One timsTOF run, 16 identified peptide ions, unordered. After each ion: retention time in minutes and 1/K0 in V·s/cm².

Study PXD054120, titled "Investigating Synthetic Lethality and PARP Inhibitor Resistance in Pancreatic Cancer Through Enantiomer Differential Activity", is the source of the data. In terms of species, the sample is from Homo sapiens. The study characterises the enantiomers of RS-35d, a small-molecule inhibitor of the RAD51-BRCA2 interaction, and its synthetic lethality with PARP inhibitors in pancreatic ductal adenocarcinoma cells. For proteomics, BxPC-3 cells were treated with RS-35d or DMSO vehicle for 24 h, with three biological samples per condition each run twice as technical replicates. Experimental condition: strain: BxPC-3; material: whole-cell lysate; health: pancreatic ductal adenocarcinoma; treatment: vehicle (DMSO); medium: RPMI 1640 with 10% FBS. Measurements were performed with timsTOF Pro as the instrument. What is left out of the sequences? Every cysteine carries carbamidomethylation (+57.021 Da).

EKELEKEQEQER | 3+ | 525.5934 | 9.1 min | 0.767
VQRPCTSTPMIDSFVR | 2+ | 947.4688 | 31.7 min | 1.109
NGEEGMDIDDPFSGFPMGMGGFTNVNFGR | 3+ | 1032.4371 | 58.1 min | 0.988
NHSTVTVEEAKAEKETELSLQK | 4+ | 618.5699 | 22.2 min | 0.853
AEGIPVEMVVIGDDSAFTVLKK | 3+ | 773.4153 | 49.4 min | 0.953
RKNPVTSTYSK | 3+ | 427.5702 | 8.9 min | 0.735
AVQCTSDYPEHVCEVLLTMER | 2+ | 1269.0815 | 41.8 min | 1.275
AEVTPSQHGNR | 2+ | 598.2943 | 10.1 min | 0.834
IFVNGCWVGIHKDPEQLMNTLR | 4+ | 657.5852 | 40.4 min | 0.911
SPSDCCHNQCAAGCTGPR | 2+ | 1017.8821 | 11.7 min | 1.057
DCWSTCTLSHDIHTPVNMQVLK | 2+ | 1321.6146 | 38.4 min | 1.330
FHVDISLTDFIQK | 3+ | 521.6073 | 46.0 min | 0.734
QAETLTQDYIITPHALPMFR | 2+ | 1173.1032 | 45.3 min | 1.305
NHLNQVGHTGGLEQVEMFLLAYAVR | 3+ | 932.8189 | 53.3 min | 1.119
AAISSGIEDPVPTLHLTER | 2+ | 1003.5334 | 37.0 min | 1.162
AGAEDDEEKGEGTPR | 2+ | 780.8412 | 11.3 min | 1.019